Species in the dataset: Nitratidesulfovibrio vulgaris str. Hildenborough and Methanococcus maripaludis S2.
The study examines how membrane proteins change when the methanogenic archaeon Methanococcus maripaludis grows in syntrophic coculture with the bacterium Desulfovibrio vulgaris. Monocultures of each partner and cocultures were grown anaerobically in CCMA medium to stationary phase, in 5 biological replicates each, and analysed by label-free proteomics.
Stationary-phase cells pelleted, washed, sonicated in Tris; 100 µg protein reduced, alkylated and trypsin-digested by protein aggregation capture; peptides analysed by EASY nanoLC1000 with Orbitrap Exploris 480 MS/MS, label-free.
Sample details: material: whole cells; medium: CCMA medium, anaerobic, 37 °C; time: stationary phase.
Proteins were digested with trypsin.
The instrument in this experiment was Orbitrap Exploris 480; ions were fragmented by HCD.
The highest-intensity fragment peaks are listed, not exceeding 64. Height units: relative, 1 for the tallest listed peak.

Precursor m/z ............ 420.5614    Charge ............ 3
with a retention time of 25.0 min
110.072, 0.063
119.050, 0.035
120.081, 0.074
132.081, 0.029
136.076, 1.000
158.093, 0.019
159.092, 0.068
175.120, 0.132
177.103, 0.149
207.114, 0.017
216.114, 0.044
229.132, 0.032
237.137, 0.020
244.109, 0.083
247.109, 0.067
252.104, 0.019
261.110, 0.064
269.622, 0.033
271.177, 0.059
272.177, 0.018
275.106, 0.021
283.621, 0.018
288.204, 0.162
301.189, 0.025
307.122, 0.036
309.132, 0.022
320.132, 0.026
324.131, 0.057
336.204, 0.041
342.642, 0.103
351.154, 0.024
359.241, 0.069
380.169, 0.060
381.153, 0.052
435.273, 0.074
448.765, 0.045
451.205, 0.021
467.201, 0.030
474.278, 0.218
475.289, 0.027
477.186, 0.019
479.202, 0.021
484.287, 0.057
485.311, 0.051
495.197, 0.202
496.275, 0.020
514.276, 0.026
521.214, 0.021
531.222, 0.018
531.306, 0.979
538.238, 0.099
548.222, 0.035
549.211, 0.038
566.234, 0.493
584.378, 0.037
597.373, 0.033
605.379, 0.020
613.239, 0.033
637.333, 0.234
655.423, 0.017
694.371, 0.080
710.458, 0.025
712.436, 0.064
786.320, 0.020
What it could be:
  EYAGEILHSLK (prob. 90%)
Calculated monoisotopic mass: 1258.6558 Da
Error: +5.2 ppm
Explained intensity: 21%
From protein: acetate--CoA ligase (ADP-forming) (acd, Q6M0L7)
Position in protein: 629-639
Species: Methanococcus maripaludis
Neutral mass: 1258.662 Da
Identified fragments: H immonium (110.07) | Y immonium (136.08) | b2-H2O (275.11) | y8(2+) (448.77) | y4 (484.29) | y5 (597.37) | y6 (710.46)
Likely also present: DAHGNAYGWLR (3+, m/z 420.54): y1 (175.12) | y2 (288.20) | b3 (324.13) | b4 (381.15) | b5 (495.20) | y4 (531.31) | b6 (566.23) | y5 (694.37) | b8 (786.32)